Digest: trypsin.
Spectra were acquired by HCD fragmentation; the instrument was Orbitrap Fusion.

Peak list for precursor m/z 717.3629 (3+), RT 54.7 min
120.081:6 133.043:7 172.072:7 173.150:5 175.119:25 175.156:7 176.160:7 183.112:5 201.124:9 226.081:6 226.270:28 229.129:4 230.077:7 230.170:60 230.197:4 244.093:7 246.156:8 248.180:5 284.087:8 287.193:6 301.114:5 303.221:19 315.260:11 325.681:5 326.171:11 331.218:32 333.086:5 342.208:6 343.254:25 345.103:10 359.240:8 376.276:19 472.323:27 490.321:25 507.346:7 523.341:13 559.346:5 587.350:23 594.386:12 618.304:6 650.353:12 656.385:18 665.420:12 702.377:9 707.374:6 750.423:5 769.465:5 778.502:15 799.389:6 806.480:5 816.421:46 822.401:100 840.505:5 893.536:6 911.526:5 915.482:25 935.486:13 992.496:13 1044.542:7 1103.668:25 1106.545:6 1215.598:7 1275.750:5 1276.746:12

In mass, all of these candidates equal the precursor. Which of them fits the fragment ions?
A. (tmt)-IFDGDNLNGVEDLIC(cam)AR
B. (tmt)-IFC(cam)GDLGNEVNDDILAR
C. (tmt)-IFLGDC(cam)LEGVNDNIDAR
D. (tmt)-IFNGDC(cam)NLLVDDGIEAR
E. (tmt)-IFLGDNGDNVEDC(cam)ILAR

B, that is, (tmt)-IFC(cam)GDLGNEVNDDILAR. b and y ions matched: 4 for A, 16 for B, 6 for C, 4 for D and 6 for E.

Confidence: near certain, 99%
Fragment annotation:
822.401 → b5
230.170 → whole tag
816.421 → y7
472.323 → y4
490.321 → b2
343.254 → b1
915.482 → y8
175.119 → y1
587.350 → y5
935.486 → b6
650.353 → b3
315.260 → a1
345.103 → int. NDD
702.377 → y6
359.240 → y3
246.156 → y2
230.077 → int. ND
244.093 → int. NE
172.072 → int. GN
133.043 → imm C(cam)
1215.598 → y11
707.374 → b4
1106.545 → b8
120.081 → imm F
799.389 → y7-NH3
226.081 → int. NE-H2O
333.086 → int. C(cam)GD
301.114 → int. GNE
229.129 → y2-NH3